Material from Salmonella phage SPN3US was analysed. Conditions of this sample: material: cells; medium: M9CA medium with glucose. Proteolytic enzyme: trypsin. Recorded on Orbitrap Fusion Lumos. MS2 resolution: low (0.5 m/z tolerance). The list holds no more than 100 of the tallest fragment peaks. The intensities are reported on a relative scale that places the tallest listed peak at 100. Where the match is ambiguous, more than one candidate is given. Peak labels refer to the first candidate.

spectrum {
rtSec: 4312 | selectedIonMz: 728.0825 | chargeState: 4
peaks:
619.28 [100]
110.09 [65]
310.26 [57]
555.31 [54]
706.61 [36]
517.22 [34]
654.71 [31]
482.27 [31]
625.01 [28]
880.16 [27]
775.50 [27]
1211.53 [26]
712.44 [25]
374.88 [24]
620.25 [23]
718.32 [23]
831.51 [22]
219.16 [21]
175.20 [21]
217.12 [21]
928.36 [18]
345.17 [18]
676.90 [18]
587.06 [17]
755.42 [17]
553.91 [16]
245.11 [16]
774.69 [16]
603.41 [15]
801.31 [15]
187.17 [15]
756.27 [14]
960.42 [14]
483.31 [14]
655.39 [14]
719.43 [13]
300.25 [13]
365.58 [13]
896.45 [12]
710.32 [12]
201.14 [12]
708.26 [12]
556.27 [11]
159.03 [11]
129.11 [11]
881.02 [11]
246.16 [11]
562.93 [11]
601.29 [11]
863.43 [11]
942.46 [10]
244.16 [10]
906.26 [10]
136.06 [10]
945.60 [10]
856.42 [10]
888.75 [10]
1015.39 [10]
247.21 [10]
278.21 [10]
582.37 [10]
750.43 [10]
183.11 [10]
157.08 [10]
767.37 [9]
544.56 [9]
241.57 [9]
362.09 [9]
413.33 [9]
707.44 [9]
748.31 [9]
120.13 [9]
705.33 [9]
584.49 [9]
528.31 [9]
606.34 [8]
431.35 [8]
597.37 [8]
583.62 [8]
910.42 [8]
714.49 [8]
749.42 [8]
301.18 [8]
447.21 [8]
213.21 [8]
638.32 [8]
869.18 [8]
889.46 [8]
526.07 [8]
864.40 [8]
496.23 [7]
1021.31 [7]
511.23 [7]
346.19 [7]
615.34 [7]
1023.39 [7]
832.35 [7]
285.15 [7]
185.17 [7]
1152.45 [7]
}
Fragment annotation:
110.09: H immonium
120.13: F immonium
136.06: Y immonium
157.08: y1-H2O
159.03: W immonium
175.20: y1
219.16: a2
310.26: y5²⁺
345.17: y3
362.09: b3
374.88: y6²⁺
482.27: y4
517.22: y13³⁺
601.29: y5-H2O
619.28: y5
620.25: y5 isotope
706.61: y12²⁺
748.31: y6
831.51: b13²⁺ or y14²⁺
863.43: y7
864.40: y7 isotope
880.16: y15²⁺
889.46: b7
945.60: y16²⁺
Possible peptides: {"M[Oxidation]VDFHGWMMPLHYGSQLDEHHAVR": 0.80, "MVDFHGWM[Oxidation]MPLHYGSQLDEHHAVR": 0.15}
The doubt is over which residue is modified.